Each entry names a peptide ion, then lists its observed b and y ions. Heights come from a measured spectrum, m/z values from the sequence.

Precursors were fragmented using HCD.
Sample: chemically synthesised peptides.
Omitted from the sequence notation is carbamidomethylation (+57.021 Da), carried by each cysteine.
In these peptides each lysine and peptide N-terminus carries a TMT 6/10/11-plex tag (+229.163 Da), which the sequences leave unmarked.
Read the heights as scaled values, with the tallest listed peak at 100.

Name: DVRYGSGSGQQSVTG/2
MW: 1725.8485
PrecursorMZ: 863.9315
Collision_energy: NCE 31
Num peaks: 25
177.087 12 y2+
276.155 2 y3+
345.197 31 b1+
444.266 3 b2+
491.246 1 y5+
526.272 1 b8++
554.783 2 b9++
600.367 4 b3+
618.812 10 b10++
619.305 4 y6+
682.841 42 b11++
726.357 100 b12++
763.430 1 b4+
775.892 66 b13++
820.451 2 b5+
826.416 33 b14++
907.484 2 b6+
1051.537 1 b8+
1108.558 2 b9+
1236.617 6 b10+
1283.597 2 y13+
1364.676 4 b11+
1382.666 12 y14+
1451.708 3 b12+
1550.776 1 b13+

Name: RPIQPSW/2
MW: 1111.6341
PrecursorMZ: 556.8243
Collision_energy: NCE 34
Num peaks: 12
205.097 32 y1+
292.129 41 y2+
362.737 94 b4++
386.271 27 b1+
389.182 100 y3+
411.263 51 b5++
454.779 96 b6++
517.241 3 y4+
596.408 16 b3+
724.467 68 b4+
727.377 7 y6+
908.552 13 b6+

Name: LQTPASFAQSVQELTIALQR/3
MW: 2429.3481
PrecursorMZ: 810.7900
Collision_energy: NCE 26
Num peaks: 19
175.119 21 y1+
303.178 24 y2+
416.262 40 y3+
487.299 100 y4+
572.361 22 b3+
600.383 34 y5+
701.430 38 y6+
740.450 24 b5+
814.515 32 y7+
827.482 27 b6+
943.557 43 y8+
974.551 24 b7+
1045.588 39 b8+
1071.616 86 y9+
1170.684 18 y10+
1173.646 25 b9+
1257.716 13 y11+
1359.747 30 b11+
1385.775 12 y12+

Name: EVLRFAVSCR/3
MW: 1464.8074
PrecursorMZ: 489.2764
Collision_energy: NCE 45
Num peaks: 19
175.119 64 y1+
335.150 9 y2+
359.213 97 b1+
364.237 31 b4++
422.182 35 y3+
437.771 13 b5++
448.232 3 y7++
458.281 100 b2+
473.290 20 b6++
504.774 4 y8++
521.250 30 y4+
522.824 4 b7++
554.308 10 y9++
566.340 4 b8++
571.365 31 b3+
592.287 42 y5+
646.355 2 b9++
739.356 44 y6+
945.572 3 b6+

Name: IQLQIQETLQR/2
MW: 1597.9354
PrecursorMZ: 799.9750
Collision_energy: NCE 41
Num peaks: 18
175.119 69 y1+
303.178 13 y2+
343.254 69 b1+
416.262 12 y3+
471.313 95 b2+
517.309 33 y4+
584.397 45 b3+
646.352 8 y5+
712.456 100 b4+
774.410 13 y6+
825.540 27 b5+
887.495 13 y7+
953.598 14 b6+
1015.553 17 y8+
1082.641 11 b7+
1128.637 18 y9+
1183.688 4 b8+
1256.696 25 y10+

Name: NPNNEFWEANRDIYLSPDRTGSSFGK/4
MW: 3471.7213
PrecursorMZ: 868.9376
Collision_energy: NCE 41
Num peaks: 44
290.686 1 y3++
344.213 100 b1+
376.276 22 y1+
433.297 39 y2+
441.266 7 b2+
534.804 42 y8++
555.309 15 b3+
580.366 21 y3+
592.317 2 y9++
640.843 9 y10++
667.398 15 y4+
669.352 20 b4+
684.359 9 y11++
738.389 6 y18+++
740.901 7 y12++
754.430 9 y5+
798.394 38 b5+
801.387 2 b11++
811.451 20 y6+
822.433 13 y13++
843.429 3 y20+++
854.417 1 b19+++
858.900 20 b12++
878.975 15 y14++
892.452 4 y21+++
912.499 24 y7+
915.442 9 b13++
935.466 2 y22+++
936.489 9 y15++
945.463 24 b6+
973.481 2 y23+++
996.974 10 b14++
1011.495 3 y24+++
1043.846 9 y25+++
1053.516 5 b15++
1068.600 4 y8+
1131.542 8 b7+
1145.558 4 b17++
1203.072 3 b18++
1260.585 5 b8+
1264.640 3 y20++
1280.680 3 y10+
1331.622 2 b9+
1367.712 2 y11+

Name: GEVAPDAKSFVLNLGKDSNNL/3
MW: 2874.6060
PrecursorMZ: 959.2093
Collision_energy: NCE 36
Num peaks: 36
246.145 3 y2+
287.192 21 b1+
416.234 99 b2+
515.303 82 b3+
586.340 100 b4+
613.861 37 b8++
657.377 40 b9++
683.393 3 b5+
730.911 68 b10++
780.445 59 b11++
798.419 93 b6+
836.987 29 b12++
869.457 12 b7+
894.009 37 b13++
919.505 10 y6+
950.551 10 b14++
976.526 44 y7+
979.062 3 b15++
1004.086 3 y14++
1039.604 34 y15++
1089.610 22 y8+
1145.644 19 y17++
1181.163 9 y18++
1203.653 28 y9+
1226.714 4 b8+
1230.697 3 y19++
1258.720 3 b18++
1295.218 7 y20++
1315.741 4 b19++
1316.737 19 y10+
1415.806 9 y11+
1460.815 3 b10+
1559.883 3 b11+
1562.874 4 y12+
1649.906 4 y13+
1672.967 1 b12+

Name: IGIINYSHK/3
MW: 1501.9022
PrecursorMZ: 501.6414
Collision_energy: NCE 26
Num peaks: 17
257.171 61 y2++
300.687 42 y3++
343.254 5 b1+
376.276 64 y1+
382.219 20 y4++
400.276 6 b2+
439.240 14 y5++
513.335 100 y2+
564.324 9 b8++
580.835 5 y8++
600.367 48 y3+
626.444 33 b4+
740.487 95 b5+
763.430 12 y4+
877.473 7 y5+
903.550 25 b6+
990.582 29 b7+

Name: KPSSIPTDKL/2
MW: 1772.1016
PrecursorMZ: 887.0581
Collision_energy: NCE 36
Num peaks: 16
486.318 2 b5++
489.360 66 y2+
587.428 100 b1+
604.387 5 y3+
642.882 6 b8++
705.434 2 y4+
771.513 4 b3+
802.487 64 y5+
821.511 12 b9++
858.545 19 b4+
915.571 5 y6+
971.629 26 b5+
1002.603 4 y7+
1089.635 3 y8+
1186.688 53 y9+
1284.756 24 b8+

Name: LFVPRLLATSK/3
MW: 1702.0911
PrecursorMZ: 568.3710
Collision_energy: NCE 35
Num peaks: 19
282.681 6 y3++
343.254 57 b1+
376.276 91 y1+
421.776 74 b5++
463.308 57 y2+
478.318 14 b6++
490.323 46 b2+
534.860 11 b7++
557.861 37 y8++
564.355 100 y3+
570.379 14 b8++
589.391 86 b3+
607.395 46 y9++
620.903 11 b9++
635.393 80 y4+
664.419 9 b10++
680.929 86 y10++
748.477 26 y5+
861.561 31 y6+

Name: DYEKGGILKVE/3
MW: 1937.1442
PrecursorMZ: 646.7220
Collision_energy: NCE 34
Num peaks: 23
148.060 3 y1+
247.129 3 y2+
345.197 100 b1+
497.784 30 b4++
508.260 17 b2+
526.295 22 b5++
554.806 46 b6++
604.387 41 y3+
611.348 60 b7++
637.303 38 b3+
651.431 48 y8++
667.890 47 b8++
715.953 15 y9++
717.471 30 y4+
797.484 51 y10++
830.555 6 y5+
846.519 6 b9++
887.576 8 y6+
944.598 20 y7+
994.561 3 b4+
1108.604 3 b6+
1221.688 4 b7+
1334.772 4 b8+